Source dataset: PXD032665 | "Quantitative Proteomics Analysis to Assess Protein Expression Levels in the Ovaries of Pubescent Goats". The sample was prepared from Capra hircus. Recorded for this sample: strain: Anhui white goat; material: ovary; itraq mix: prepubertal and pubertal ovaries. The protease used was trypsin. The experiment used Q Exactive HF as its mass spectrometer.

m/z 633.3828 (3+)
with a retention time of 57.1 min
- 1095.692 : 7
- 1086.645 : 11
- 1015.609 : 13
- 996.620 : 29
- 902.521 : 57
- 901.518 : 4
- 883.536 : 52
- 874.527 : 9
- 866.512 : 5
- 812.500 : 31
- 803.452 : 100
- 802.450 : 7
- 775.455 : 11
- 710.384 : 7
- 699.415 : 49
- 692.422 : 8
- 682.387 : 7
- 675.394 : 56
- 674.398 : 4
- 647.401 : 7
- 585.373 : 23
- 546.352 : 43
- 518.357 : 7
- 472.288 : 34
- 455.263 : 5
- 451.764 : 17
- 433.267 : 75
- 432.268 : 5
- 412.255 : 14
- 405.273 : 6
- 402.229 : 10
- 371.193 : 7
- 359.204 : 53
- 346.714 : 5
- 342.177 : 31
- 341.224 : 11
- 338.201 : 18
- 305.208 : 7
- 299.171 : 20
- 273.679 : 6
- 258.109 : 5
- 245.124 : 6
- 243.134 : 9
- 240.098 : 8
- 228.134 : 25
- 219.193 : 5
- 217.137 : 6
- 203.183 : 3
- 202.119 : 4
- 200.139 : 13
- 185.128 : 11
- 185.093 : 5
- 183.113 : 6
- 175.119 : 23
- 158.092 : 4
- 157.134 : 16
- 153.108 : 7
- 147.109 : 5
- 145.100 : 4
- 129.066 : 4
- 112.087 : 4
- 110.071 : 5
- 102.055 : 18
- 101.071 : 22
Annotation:
  175.12 y1 +R
  359.20 y3 +PS
  472.29 y4 +L
  585.37 y5 +L
  699.42 y6 +N
  812.50 y7 +I
  883.54 y8 +A
  996.62 y9 +I
  1095.69 y10 +V
  433.27 b1 +(itraq8)-Q
  546.35 b2 +L
  675.39 b3 +E
  803.45 b4 +Q
  902.52 b5 +V
  1015.61 b6 +I
  1086.65 b7 +A
  158.09 y1-NH3
  245.12 y2-NH3
  342.18 y3-NH3
  455.26 y4-NH3
  228.13 y4-NH3++
  682.39 y6-NH3
  866.51 y8-NH3
  405.27 a1
  518.36 a2
  647.40 a3
  874.53 a5
  157.13 IA-CO internal
  185.09 PS internal
  185.13 IA internal
  240.10 EQ-H2O internal
  243.13 LE internal
  258.11 EQ internal
  299.17 AIN internal
  371.19 LEQ internal
  412.26 QVIA internal
  101.07 imm(Q)
  102.06 imm(E)
  112.09 imm(R-NH3)
Top candidate: (itraq8)-QLEQVIAINLLPSR, high, 99%
Mods: an iTRAQ 8-plex tag on the N-terminus | Chemical formula: C78[13C]7H148N23[15N]O24 | Precursor error: -2.0 ppm | Intensity explained: 83% | Backbone bonds with an ion: 12 of 13 | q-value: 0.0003 | Stretches of unproven order: P12-S13